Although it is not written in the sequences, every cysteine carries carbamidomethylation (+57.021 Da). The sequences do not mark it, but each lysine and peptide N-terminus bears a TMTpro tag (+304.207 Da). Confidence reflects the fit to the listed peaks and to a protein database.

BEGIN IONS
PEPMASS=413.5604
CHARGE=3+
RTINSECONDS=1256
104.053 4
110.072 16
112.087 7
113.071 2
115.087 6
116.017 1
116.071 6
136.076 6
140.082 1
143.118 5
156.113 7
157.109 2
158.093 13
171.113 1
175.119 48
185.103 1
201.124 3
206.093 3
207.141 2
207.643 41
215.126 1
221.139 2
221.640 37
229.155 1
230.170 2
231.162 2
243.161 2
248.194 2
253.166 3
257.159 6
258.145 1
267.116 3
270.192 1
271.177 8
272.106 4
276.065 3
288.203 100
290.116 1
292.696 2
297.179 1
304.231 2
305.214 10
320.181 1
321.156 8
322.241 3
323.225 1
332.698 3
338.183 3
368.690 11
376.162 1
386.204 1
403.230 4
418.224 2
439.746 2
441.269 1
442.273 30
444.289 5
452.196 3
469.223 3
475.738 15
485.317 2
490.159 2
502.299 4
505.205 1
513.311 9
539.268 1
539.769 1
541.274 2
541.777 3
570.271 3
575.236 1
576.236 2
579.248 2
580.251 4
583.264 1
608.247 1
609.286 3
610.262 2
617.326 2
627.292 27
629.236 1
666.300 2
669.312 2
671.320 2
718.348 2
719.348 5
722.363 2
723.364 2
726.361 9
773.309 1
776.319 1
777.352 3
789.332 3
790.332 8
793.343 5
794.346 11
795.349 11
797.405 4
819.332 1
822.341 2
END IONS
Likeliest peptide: HAVGTMYR (confidence 99%)
Calculated monoisotopic mass: 1237.6562 Da | Mass error: +2.5 ppm | Matched intensity: 42% | Bonds covered: 7 of 7 | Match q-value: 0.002 | Protein: Mitochondrial thiamine pyrophosphate carrier (SLC25A19, Q9HC21) | Protein positions: 160-167 | Stretches of unproven order: none
Peak labels: 104.053 (immonium M); 110.072 (immonium H); 112.087 (immonium R-NH3); 136.076 (immonium Y); 157.109 (y1-H2O); 158.093 (y1-NH3); 175.119 (y1); 221.640 (b1++); 257.159 (b2++); 258.145 (int. VGT); 272.106 (int. GTM-H2O); 290.116 (int. GTM); 305.214 (whole tag); 321.156 (y2-NH3); 338.183 (y2); 442.273 (b1); 452.196 (y3-NH3); 469.223 (y3); 485.317 (a2); 513.311 (b2); 570.271 (y4); 609.286 (y5-H2O); 610.262 (y5-NH3); 627.292 (y5); 726.361 (y6); 797.405 (y7)

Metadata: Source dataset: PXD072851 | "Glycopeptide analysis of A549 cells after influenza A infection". Sample details: organism: Homo sapiens; influenza A virus; strain: A549; material: cells; fraction: F14. Cleavage enzyme: trypsin. Ions fragmented via HCD.